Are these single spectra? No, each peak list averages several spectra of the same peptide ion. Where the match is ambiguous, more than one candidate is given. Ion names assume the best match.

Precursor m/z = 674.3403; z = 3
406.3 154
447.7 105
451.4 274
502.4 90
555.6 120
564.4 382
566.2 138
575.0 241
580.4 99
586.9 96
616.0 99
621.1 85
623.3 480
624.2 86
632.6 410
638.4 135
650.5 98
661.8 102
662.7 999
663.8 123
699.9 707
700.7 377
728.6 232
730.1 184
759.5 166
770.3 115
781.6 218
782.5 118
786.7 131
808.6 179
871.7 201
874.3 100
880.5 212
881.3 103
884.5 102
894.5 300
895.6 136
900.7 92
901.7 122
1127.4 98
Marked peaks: 699.9 is b10²⁺, 623.3 is y6, 564.4 is y11²⁺, 894.5 is b5, 728.6 is b11²⁺, 781.6 is b4, 880.5 is b14²⁺, 871.7 is b14-H2O²⁺, 808.6 is b12²⁺, 406.3 is y4, 566.2 is y5, 895.6 is b5 iso1, 555.6 is b2 or y11-H2O²⁺, 782.5 is b4 iso1, 770.3 is y7, 884.5 is y8, 650.5 is b3-H2O, 1127.4 is y11, 624.2 is y6 iso1, 621.1 is y12²⁺
Top candidate: (itraq8)-YSIIIGGENFGC(cam)GSSR (99%)
Modifications: an iTRAQ 8-plex tag on the N-terminus and carbamidomethylation on C12; Formula: C80[13C]7H137N24[15N]O28S; Monoisotopic mass: 2019.9991 Da; Matched intensity: 51%; Bond coverage: 8 of 15; Stretches of unproven order: Y1-I4, G6-E8, G13-S14, S15-R16

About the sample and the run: The sample analysed here came from Arabidopsis thaliana. Frag. method: CID. Fragment tolerance: 0.5 m/z.